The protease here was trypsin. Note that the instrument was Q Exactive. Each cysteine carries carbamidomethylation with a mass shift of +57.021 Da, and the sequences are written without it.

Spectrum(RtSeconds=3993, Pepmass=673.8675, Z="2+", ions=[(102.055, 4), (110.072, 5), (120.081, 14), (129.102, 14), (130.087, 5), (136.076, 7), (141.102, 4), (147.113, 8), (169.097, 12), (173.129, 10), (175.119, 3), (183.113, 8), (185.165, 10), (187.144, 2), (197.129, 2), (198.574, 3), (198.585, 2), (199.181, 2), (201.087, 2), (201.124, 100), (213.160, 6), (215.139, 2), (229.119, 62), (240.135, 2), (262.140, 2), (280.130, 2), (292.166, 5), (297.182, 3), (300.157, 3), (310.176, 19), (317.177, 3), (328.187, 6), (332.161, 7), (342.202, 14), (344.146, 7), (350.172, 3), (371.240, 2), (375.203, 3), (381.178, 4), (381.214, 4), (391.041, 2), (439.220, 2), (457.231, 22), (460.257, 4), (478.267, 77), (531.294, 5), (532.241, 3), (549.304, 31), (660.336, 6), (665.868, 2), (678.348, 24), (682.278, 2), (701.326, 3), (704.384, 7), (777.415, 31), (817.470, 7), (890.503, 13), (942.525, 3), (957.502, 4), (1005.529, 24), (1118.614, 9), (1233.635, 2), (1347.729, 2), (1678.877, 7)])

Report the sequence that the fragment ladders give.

The precursor has m/z 673.8675 and charge 2+, which gives a neutral mass of 1345.720 Da.

Reading the y ions from the C-terminus, with water plus a proton (19.018) as the start:
y1 147.113: +128.095 = K
y2 310.176: +163.063 = Y
y3 381.214: +71.038 = A
y4 478.267: +97.053 = P
y5 549.304: +71.037 = A
y6 678.348: +129.044 = E
y7 777.415: +99.067 = V
y8 890.503: +113.088 = L/I
y9 1005.529: +115.026 = D
y10 1118.614: +113.085 = L/I
From the final y ion to the whole peptide (MH+): 228.11 = a gap (could be D + L/I, or E + V, in either order)

From the N-terminus, the b series, with one proton (1.007) as its origin:
b2 229.119: +228.112 = a gap (could be D + L/I, or E + V, or M + P, in either order)
b3 342.202: +113.083 = L/I
b4 457.231: +115.029 = D

From these steps alone: [228.112 Da]LDLVEAPAYK. Read L as L or I.

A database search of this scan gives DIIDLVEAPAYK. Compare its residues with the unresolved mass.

228.112 = DI (calculated 228.111)
The whole peptide comes to 1345.713 Da, against 1345.720 measured.

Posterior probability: 99%
Assignments:
201.124,a2
478.267,y4
229.119,b2
777.415,y7
549.304,y5
1005.529,y9
678.348,y6
457.231,b4
310.176,y2
129.102,y1-H2O
342.202,b3
890.503,y8
169.097,AP internal
185.165,LV-CO internal
1118.614,y10
147.113,y1
332.161,PAY internal
136.076,imm Y
213.160,LV internal
660.336,y6-H2O
328.187,DLV internal
130.087,y1-NH3
292.166,y2-H2O
141.102,AP-CO internal
381.214,y3
102.055,imm E
460.257,y4-H2O
300.157,VEA internal
240.135,APA internal
201.087,EA internal
439.220,b4-H2O